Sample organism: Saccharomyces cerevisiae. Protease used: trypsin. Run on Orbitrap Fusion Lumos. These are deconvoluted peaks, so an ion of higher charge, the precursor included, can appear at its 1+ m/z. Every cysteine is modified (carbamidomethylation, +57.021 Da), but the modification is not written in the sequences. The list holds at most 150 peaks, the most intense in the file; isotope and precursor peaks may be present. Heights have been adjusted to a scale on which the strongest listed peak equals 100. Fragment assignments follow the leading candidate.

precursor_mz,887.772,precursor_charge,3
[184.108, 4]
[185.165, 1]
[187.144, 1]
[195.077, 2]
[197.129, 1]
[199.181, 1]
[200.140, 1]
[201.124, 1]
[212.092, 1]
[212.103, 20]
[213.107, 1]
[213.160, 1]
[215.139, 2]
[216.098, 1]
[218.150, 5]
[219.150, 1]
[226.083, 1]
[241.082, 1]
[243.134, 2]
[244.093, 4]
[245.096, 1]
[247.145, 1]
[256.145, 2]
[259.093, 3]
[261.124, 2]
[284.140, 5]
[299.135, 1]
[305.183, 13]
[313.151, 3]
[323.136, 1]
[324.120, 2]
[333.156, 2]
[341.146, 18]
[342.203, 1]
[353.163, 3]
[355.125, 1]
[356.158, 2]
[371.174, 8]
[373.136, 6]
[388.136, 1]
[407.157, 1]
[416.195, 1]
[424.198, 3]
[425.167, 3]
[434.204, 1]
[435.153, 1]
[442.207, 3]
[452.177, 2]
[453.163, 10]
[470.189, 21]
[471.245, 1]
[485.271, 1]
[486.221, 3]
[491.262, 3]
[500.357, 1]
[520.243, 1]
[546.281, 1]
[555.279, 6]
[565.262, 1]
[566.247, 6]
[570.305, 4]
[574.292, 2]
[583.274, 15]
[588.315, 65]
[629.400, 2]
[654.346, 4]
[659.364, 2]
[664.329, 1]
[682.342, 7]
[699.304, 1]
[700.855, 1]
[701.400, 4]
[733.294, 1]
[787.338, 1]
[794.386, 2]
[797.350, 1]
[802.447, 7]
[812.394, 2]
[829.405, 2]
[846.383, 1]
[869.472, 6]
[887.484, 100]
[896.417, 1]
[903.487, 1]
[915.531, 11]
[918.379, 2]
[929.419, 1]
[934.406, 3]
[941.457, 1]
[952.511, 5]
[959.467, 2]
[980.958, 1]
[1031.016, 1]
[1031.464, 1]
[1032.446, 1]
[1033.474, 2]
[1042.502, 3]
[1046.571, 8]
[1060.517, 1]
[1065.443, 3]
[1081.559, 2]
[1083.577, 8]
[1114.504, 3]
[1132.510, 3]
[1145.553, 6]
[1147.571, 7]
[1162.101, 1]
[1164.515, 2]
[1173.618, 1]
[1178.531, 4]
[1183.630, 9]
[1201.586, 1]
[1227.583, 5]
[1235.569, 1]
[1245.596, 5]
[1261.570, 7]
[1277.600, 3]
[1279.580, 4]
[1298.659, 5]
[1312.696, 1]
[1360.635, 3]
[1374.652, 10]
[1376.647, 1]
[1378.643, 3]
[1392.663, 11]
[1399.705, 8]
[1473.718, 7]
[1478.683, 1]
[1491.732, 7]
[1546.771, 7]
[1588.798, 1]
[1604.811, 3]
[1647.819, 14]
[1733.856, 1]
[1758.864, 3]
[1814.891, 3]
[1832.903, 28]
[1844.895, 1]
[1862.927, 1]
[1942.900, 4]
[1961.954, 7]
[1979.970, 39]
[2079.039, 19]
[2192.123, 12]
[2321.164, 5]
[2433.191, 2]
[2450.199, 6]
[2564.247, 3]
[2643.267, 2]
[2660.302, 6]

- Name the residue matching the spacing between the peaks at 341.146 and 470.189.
  Subtraction gives 129.043, which matches the residue mass of glutamate (E) (129.043).

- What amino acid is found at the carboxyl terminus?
  Lysine, K.

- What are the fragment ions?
  218.150	y2
305.183	y3
491.262	y4
588.315	y5
701.400	y6
802.447	y7
915.531	y8
1046.571	y9
1183.630	y10
1298.659	y11
1399.705	y12
1546.771	y13
1647.819	y14
1832.903	y16
1979.970	y17
2079.039	y18
2192.123	y19
2321.164	y20
2450.199	y21
2564.247	y22
212.103	b2
341.146	b3
470.189	b4
583.274	b5
682.342	b6
829.405	b7
1478.683	b13
980.958	b17^2
200.140	y2-H2O
201.124	y2-NH3
570.305	y5-H2O
1758.864	y15-NH3
1814.891	y16-H2O
1961.954	y17-H2O
1031.016	y18-H2O^2
2433.191	y21-NH3
195.077	b2-NH3
323.136	b3-H2O
324.120	b3-NH3
452.177	b4-H2O
453.163	b4-NH3
565.262	b5-H2O
566.247	b5-NH3
664.329	b6-H2O
1942.900	b17-H2O
184.108	a2
313.151	a3
555.279	a5
654.346	a6
185.165	internal LV-CO
187.144	internal LT-CO
197.129	internal LT-H2O
213.160	internal LV
215.139	internal LT
216.098	internal NE-CO
219.150	internal VF-CO
226.083	internal NE-H2O
241.082	internal EE-H2O
243.134	internal EL
244.093	internal NE
247.145	internal VF
256.145	internal PW-CO
259.093	internal EE
284.140	internal PW
333.156	internal FGQ
342.203	internal ELV
353.163	internal PWS-H2O
355.125	internal NEE-H2O
371.174	internal PWS
373.136	internal NEE
434.204	internal FGQT
442.207	internal PWSA
471.245	internal EELV
486.221	internal NEEL
213.107	b2+i
245.096	internal NE+i

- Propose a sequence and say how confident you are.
  PNEELVFGQTFTDHMLTIPWSAK, 0.99

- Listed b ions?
  b2, b3, b4, b5, b6, b7, b13 and b17.

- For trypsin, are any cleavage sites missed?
  The peptide contains none.